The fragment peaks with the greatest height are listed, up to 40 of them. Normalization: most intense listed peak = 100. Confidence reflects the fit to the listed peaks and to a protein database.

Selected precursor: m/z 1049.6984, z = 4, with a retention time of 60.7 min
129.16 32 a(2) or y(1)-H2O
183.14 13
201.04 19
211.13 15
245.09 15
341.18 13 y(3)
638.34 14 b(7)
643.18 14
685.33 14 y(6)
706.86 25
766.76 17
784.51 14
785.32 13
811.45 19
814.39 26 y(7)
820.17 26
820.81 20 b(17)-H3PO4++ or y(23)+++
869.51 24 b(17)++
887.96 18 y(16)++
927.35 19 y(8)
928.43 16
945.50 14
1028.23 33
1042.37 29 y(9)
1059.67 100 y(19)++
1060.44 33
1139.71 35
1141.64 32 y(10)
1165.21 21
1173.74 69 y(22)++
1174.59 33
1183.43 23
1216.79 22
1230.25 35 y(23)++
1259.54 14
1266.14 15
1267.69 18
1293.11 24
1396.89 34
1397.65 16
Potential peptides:
1. VGAKGPQQDS[Phospho]DSDDGEALGGNPM[Oxidation]VAGFQDDVDIEDQTHGK | about even, 40%
2. VGAKGPQQDSDS[Phospho]DDGEALGGNPM[Oxidation]VAGFQDDVDIEDQTHGK | about even, 40%
Precursor neutral mass: 4194.764 Da

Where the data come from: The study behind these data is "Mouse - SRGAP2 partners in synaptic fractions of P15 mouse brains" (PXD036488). Species sampled: Mus musculus. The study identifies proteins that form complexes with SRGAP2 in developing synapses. The sample: strain: Swiss; material: brain synaptic membrane fraction; time: postnatal day 15; extract: co-immunoprecipitation, on-bead tryptic digest. Digestion enzyme: trypsin. The instrument in this experiment was Orbitrap Fusion; ions were fragmented by HCD. Expect fragment mass errors of up to 0.5 m/z.